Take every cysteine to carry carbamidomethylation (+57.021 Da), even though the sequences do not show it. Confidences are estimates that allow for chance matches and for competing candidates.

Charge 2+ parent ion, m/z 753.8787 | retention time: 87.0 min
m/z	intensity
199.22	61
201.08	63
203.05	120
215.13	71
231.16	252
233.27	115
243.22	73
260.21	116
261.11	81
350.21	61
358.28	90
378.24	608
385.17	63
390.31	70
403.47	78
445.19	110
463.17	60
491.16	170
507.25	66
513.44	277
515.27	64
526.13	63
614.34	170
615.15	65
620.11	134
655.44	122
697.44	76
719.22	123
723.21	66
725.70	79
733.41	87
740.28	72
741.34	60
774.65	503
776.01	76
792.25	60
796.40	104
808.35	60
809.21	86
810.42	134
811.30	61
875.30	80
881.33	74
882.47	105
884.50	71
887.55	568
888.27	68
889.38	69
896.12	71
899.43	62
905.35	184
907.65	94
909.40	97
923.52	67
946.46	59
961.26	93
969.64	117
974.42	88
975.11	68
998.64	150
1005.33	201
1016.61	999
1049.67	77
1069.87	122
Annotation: y_2 +IK 260.21, y_5 +PGV 513.44, y_6 +T 614.34, y_7 +C 774.65, y_8 +L 887.55, y_9 +E 1016.61, b_2 +DD 231.16, b_3 +F 378.24, b_4 +I 491.16, b_5 +E 620.11, b_6 +L 733.41, y_2-NH3 243.22, y_9-H2O 998.64, b_7-H2O 875.30, a_2 203.05, a_3 350.21, a_4 463.17, y_6 M+1 615.15
Leading candidate: DDFIELCTPGVIK (firm, 99%)
Modifications: only the fixed ones | Molecular formula: C67H107N15O22S | Calculated mass: 1505.7436 Da | Protein's organism: Mus musculus | Measured neutral mass: 1505.743 Da | Order not fixed by the main ion series: P9-V11, I12-K13

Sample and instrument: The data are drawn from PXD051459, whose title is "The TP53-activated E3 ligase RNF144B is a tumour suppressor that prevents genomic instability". Sample species: Mus musculus. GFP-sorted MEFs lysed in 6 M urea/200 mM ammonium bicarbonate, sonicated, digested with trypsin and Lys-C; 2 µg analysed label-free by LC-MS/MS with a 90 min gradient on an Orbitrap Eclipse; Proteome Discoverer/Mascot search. Experimental condition: material: oncogene-expressing (E1A, HRas G12V) mouse embryonic fibroblasts; genotype: Rnf144b knockdown (shRNA); medium: DMEM with 10% FBS. The proteins were cleaved with trypsin. Precursors were fragmented using HCD; instrument: Orbitrap Eclipse. MS2 resolution: low (0.5 m/z tolerance).